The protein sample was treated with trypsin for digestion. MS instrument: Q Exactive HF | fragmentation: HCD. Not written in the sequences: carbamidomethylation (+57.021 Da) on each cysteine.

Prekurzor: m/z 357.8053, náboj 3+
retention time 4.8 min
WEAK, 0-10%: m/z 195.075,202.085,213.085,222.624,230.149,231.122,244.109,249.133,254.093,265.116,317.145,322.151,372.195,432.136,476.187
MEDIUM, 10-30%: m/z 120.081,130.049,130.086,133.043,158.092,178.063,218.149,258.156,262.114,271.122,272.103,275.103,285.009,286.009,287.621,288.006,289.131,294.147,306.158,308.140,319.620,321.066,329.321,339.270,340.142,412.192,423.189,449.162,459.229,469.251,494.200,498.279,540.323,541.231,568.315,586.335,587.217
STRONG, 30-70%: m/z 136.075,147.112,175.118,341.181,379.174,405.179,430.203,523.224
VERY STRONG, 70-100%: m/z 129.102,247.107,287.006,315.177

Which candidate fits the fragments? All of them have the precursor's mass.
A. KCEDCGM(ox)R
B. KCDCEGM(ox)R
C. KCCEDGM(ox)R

C
Matched b and y fragment ions: 4 for A, 4 for B and 6 for C.

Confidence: 99%
Assigned peaks: imm(C(cam)) = 133.043, y1-NH3 = 158.092, y1 = 175.118, y2-CH4SO = 258.156, b2-H2O = 271.122, b2-NH3 = 272.103, b2 = 289.131, y3-CH4SO = 315.177, y2 = 322.151, y3 = 379.174, y4-CH4SO = 430.203, b3-NH3 = 432.136, b3 = 449.162, y4-H2O = 476.187, y4 = 494.200